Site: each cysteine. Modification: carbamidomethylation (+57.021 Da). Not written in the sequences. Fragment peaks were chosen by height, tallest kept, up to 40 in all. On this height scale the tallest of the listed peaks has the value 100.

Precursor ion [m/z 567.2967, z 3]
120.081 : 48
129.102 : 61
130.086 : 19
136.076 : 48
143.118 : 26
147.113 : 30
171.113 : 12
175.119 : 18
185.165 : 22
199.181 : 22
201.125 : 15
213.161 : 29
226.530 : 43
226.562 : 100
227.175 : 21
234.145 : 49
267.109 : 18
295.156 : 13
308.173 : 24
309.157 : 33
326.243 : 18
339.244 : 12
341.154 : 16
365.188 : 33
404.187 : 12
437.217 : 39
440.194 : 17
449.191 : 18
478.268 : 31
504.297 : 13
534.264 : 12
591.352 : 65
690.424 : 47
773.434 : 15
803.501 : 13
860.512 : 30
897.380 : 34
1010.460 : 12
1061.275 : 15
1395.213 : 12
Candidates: {"AVHEPM(ox)TDLVILMSK": "very high"}
Mods: oxidation on M6
Error: -0.1 ppm
Neutral mass: 1698.868 Da
Stretches of unproven order: A1-V2, T7-D8
Fragment matches: 591.352 y5 | 129.102 y1-H2O | 234.145 y2 | 690.424 y6 | 437.217 b4 | 897.380 b8 | 365.188 y3 | 478.268 y4 | 147.113 y1 | 213.161 internal LV | 143.118 a2 | 308.173 b3 | 199.181 internal IL-CO | 185.165 internal LV-CO | 227.175 internal IL | 130.086 y1-NH3 | 267.109 internal HE | 326.243 internal LVI | 449.191 b8++ | 440.194 b8-H2O++ | 341.154 b6++ | 803.501 y7 | 1010.460 b9 | 534.264 b5 | 171.113 b2

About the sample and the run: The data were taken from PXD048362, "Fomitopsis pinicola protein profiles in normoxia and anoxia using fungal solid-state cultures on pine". Sample organism: Fomitopsis pinicola. Proteolysis: trypsin. Measurements were performed with Orbitrap Exploris 480 as the instrument.